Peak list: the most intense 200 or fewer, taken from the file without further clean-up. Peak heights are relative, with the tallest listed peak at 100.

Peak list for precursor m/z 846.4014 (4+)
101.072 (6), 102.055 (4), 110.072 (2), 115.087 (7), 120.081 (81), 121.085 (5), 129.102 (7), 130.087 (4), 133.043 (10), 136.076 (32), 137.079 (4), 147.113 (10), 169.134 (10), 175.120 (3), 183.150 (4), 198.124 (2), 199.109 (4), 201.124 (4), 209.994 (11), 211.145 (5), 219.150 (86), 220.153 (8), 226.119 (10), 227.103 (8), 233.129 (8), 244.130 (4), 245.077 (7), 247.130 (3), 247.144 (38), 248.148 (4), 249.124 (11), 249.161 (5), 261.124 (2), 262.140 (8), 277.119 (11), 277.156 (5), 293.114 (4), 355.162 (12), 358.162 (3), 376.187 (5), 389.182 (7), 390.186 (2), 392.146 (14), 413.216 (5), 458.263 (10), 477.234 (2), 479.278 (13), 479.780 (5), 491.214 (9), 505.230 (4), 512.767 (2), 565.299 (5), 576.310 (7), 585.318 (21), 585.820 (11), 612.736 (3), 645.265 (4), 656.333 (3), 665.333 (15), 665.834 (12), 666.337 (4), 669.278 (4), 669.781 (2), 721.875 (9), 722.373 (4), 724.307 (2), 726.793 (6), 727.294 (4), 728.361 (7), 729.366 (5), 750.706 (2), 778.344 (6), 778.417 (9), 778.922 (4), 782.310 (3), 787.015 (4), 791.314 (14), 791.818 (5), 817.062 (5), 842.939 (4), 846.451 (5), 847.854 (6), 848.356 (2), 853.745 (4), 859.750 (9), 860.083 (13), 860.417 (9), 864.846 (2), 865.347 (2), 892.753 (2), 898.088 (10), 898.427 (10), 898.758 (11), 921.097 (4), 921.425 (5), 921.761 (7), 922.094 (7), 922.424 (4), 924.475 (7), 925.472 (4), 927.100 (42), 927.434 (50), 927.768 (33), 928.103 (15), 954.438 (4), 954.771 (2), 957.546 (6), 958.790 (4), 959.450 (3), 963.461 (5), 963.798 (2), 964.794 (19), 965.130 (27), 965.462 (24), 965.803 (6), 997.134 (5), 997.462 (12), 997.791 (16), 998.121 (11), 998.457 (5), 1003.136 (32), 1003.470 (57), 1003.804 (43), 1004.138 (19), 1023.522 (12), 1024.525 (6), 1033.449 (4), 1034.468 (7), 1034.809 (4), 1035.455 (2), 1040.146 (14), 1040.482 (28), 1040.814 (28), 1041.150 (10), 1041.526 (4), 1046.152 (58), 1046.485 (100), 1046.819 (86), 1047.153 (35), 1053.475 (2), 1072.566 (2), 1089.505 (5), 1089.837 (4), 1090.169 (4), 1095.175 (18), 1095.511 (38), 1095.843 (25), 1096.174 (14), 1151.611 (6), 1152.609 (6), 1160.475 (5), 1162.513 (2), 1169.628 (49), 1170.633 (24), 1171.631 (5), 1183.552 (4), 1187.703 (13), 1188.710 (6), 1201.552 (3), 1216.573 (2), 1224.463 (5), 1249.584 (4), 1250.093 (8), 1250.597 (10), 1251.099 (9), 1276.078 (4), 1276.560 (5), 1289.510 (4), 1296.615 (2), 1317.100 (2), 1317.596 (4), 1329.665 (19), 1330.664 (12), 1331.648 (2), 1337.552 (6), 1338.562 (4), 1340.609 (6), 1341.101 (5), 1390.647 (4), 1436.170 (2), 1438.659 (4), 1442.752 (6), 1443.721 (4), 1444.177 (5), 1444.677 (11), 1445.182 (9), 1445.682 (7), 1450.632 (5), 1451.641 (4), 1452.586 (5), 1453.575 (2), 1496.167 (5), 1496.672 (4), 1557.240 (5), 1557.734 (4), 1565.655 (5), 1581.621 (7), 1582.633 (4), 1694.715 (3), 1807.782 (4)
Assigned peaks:
147.113  y1 +K
262.140  y2 +D
458.263  y4 +PV
957.546  y8
479.278  y8 2+
1072.566  y9 +D
1169.628  y10 +P
585.318  y10 2+
1329.665  y11 +C[+57.0215]
665.333  y11 2+
1442.752  y12 +L
721.875  y12 2+
778.417  y13 2+ +L
842.939  y14 2+ +E
924.475  y15 2+ +Y
859.750  y21 3+
898.088  y22 3+ +D
927.100  y23 3+ +S
964.794  y24 3+ +L
1003.136  y25 3+ +D
1046.152  y26 3+ +E
1095.175  y27 3+ +F
247.144  b2 +VF
376.187  b3 +E
491.214  b4 +D
129.102  y1-H2O
130.087  y1-NH3
244.130  y2-H2O
1151.611  y10-H2O
1152.609  y10-NH3
576.310  y10-H2O 2+
656.333  y11-H2O 2+
219.150  a2
201.124  LS internal
245.077  ED internal
249.124  FE-CO internal
277.119  FE internal
293.114  EY internal
358.162  EDL internal
392.146  FED internal
505.230  FEDL internal
102.055  E immonium
120.081  F immonium
133.043  C(cam) immonium
136.076  Y immonium
121.085  F immonium 13C
137.079  Y immonium 13C
220.153  a2 13C
248.148  b2 13C
479.780  y8 2+ 13C
585.820  y10 2+ 13C
665.834  y11 2+ 13C
666.337  y11 2+ 13C2
722.373  y12 2+ 13C
778.922  y13 2+ 13C
860.083  y21 3+ 13C
860.417  y21 3+ 13C2
898.427  y22 3+ 13C
898.758  y22 3+ 13C2
927.434  y23 3+ 13C
927.768  y23 3+ 13C2
928.103  y23 3+ 13C3
965.130  y24 3+ 13C
965.462  y24 3+ 13C2
965.803  y24 3+ 13C3
1003.470  y25 3+ 13C
1003.804  y25 3+ 13C2
1004.138  y25 3+ 13C3
1046.485  y26 3+ 13C
1046.819  y26 3+ 13C2
1047.153  y26 3+ 13C3
1095.511  y27 3+ 13C
1095.843  y27 3+ 13C2
1096.174  y27 3+ 13C3
1170.633  y10 13C
1171.631  y10 13C2
1330.664  y11 13C
Best hit: VFEDLSDEAERDEYELLC[+57.0215]PDNTRKPVDK, almost certain, 99%
Molecular formula: C144H224N38O54S; Monoisotopic mass: 3381.5671 Da; Cleavages seen: 18 of 27; Protein: Lactotransferrin (LTF, P02788); Residues: 233-260; Taxon: Homo sapiens; Neutral mass: 3381.576 Da; Residues whose order the peaks leave open: E8-E13, N21-K24, P25-V26

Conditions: Sampled organism(s): Homo sapiens. Saliva lysed in guanidine/TCEP/chloroacetamide, heated, sonicated, digested with LysC and trypsin, C18 Sep-Pak desalted; 2 h nano-LC on 50 cm C18 column, Q Exactive HF, positive mode, top12 DDA HCD. Experimental condition: material: stimulated saliva; extract: LysC and trypsin digest; method: nano-LC C18 reversed phase, Q Exactive HF, top12 DDA HCD. For these spectra the fragmentation method was HCD.